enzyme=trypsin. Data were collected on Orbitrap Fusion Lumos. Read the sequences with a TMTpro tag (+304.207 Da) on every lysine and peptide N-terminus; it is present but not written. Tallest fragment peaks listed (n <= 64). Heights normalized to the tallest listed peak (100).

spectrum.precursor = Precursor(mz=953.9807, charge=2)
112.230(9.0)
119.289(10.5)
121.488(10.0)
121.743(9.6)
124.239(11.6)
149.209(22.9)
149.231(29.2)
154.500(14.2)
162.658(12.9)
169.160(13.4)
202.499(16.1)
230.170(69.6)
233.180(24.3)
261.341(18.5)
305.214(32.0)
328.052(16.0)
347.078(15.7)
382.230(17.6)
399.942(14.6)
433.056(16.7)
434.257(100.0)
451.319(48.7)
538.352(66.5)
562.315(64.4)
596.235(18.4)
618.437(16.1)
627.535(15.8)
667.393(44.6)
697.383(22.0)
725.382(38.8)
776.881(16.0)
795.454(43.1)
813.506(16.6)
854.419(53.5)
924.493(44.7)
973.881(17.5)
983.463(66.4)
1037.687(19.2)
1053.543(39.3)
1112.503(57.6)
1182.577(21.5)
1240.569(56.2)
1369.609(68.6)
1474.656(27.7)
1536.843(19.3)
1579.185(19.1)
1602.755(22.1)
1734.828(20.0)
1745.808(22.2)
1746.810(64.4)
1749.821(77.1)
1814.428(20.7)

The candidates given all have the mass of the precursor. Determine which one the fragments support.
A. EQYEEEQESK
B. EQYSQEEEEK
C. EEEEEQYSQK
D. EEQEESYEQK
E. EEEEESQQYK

A
Matched ions (b and y): 15 for A, 5 for B, 2 for C, 2 for D and 2 for E.

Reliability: 99%
Marked peaks: intact tag (305.214) | b1 (434.257) | y1 (451.319) | y2 (538.352) | b2 (562.315) | y3 (667.393) | a3 (697.383) | b3 (725.382) | y4 (795.454) | b4 (854.419) | y5 (924.493) | b5 (983.463) | y6 (1053.543) | b6 (1112.503) | y7 (1182.577) | b7 (1240.569) | b8 (1369.609)